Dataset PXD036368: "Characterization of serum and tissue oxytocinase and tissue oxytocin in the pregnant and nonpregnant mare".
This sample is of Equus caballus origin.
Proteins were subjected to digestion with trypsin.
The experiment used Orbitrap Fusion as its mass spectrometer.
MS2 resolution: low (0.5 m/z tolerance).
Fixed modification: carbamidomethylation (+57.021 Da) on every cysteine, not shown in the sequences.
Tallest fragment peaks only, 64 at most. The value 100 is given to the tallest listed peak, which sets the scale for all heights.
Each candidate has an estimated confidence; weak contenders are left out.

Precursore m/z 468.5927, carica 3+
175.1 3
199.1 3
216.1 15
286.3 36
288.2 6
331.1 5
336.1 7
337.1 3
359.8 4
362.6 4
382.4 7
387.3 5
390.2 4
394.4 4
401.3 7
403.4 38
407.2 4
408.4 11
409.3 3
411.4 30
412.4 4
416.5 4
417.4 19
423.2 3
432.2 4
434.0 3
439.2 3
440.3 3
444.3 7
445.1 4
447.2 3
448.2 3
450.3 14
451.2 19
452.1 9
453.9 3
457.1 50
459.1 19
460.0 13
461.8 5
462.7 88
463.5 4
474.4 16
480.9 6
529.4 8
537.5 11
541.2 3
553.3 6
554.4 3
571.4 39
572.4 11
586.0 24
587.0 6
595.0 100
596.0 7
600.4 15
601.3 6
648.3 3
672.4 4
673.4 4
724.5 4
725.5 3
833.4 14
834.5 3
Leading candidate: SQDIKNFPSVLR
Estimated probability: 0.99
Could also be: none found
Calculated mass: 1402.7569 Da
Mass error: -0.4 ppm
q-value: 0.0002
Protein match: Ig mu chain C region (IGHM, A0A3Q2H908)
Location: 181-192
Protein's organism: Equus caballus
Neutral mass: 1402.756 Da
Order taken from the database: S1-Q2, K5-N6
Interpreted peaks:
175.1  y1
216.1  b2
286.3  y5++
288.2  y2
331.1  b3
359.8  y6++
387.3  y3
408.4  b7-H2O++ or y7-NH3++
417.4  b7++
444.3  b4
462.7  precursor-H2O+++
474.4  y4
480.9  y8++
537.5  y9++
553.3  y5-H2O
571.4  y5
586.0  y10-H2O++
595.0  y10++
833.4  b7
834.5  b7 iso1